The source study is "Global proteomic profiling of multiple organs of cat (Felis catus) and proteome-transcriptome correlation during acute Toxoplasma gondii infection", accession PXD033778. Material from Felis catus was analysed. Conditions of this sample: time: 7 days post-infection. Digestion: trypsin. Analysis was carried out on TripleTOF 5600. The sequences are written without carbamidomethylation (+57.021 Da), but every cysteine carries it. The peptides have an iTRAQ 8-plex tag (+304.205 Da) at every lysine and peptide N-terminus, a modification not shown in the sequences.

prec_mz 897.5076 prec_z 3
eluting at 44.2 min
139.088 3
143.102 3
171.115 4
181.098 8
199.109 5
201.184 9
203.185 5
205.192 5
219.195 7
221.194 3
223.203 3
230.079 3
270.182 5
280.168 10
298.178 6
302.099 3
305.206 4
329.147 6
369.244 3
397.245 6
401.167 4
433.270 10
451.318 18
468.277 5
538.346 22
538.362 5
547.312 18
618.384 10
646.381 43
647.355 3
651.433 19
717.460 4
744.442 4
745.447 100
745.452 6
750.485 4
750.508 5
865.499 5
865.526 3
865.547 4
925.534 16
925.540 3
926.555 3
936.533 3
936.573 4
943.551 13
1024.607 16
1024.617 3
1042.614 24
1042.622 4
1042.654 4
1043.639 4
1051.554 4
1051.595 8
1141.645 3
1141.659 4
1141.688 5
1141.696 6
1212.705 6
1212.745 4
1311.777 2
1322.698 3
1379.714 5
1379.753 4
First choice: QNVVPTVVAVGGDVDADVLSK
Est. probability: 99%
PTMs: only the fixed ones
Formula: C104[13C]14H200N30[15N]2O38
Monoisotopic mass: 2689.5112 Da
Precursor error: -3.8 ppm
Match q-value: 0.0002
Protein match: VWFA domain-containing protein (COL6A2, A0ABI8AFK9)
Neutral mass: 2689.501 Da
Residues whose order the peaks leave open: P5-T6, G12-V14
Identified fragments: {"VA internal": 171.115, "PT-H2O internal": 181.098, "PT internal": 199.109, "GGD internal": 230.079, "VVA internal": 270.182, "VPT-H2O internal": 280.168, "VPT internal": 298.178, "DAD internal": 302.099, "VGGD internal": 329.147, "VVPT internal": 397.245, "DVDA internal": 401.167, "b1+": 433.270, "y1+": 451.318, "y2+": 538.346, "b2+": 547.312, "a3+": 618.384, "b3+": 646.381, "y3+": 651.433, "b4+": 745.452, "y4+": 750.508, "y15-H2O++": 865.499, "y5+": 865.526, "b6-H2O+": 925.540, "y6+": 936.573, "b6+": 943.551, "b7-H2O+": 1024.607, "b7+": 1042.622, "y7+": 1051.595, "b8+": 1141.688, "b9+": 1212.745, "b10+": 1311.777, "y10+": 1322.698, "y11+": 1379.714}